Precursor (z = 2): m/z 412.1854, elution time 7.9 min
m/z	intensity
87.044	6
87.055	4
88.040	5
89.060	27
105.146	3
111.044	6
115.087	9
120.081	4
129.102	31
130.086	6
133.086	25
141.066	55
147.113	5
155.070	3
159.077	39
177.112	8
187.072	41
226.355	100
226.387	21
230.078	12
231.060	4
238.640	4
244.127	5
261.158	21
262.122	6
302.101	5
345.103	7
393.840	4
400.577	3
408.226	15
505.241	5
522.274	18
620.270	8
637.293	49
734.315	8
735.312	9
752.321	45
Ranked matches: {"ADN[+0.9840]NFNK": "99%"}
Modifications: deamidation on N3; Molecular formula: C34H50N10O14; Monoisotopic mass: 822.3508 Da; Intensity explained: 55%; Bond coverage: 6 of 6; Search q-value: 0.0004; From protein: Immunoglobulin G-binding protein A (spa, P38507); Position in protein: 154-160
Ion assignments:
mz,ion
637.293,y5
752.321,y6
187.072,b2
159.077,a2
129.102,y1-H2O
261.158,y2
522.274,y4
408.226,y3
230.078,int N[+0.9840]N
734.315,y6-H2O
620.270,y5-NH3
345.103,int DN[+0.9840]N
262.122,int NF
130.086,y1-NH3
505.241,y4-NH3
244.127,y2-NH3
302.101,b3
88.040,imm D
147.113,y1
231.060,int DN[+0.9840]
120.081,imm F
87.055,imm N

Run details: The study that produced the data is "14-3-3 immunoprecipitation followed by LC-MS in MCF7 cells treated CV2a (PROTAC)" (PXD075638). Taxon: Homo sapiens. Sample details: strain: MCF7; material: cells; extract: pan-14-3-3 immunoprecipitation. Protein digestion was performed with trypsin. Precursors were fragmented using HCD; instrument: Orbitrap Exploris 480.